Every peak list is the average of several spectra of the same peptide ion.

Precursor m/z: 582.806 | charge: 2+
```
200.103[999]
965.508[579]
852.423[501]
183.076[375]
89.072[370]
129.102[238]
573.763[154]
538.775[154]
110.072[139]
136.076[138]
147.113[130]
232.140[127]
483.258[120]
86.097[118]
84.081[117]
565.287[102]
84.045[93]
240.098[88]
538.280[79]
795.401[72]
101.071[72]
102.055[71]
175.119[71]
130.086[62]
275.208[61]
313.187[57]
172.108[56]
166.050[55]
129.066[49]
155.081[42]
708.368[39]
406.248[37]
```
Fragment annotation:
* 147.113 = y1+
* 275.208 = y2+
* 406.248 = y3+
* 708.368 = y6+
* 795.401 = y7+
* 852.423 = y8+
* 965.508 = y9+
* 483.258 = y9++
* 200.103 = b2+
* 313.187 = b3+
* 129.102 = y1-H2O+
* 130.086 = y1-NH3+
* 538.280 = y10-H2O++
* 538.775 = y10-NH3++
* 183.076 = b2-NH3+
* 172.108 = a2+
* 84.045 = immonium Q-NH3
* 84.081 = immonium K-NH3
* 86.097 = immonium L/I
* 101.071 = immonium Q
Plausible peptides: {"AQLGSNSTMKK": 0.99}
Calculated mass: 1163.5969 Da
Bond coverage: 7 of 10
From protein: Carbamoyl phosphate synthase large chain (carB, P00968)
Protein positions: 931-941
Taxon: Escherichia coli

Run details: Source organism: Escherichia coli. Precursor fragmentation: HCD.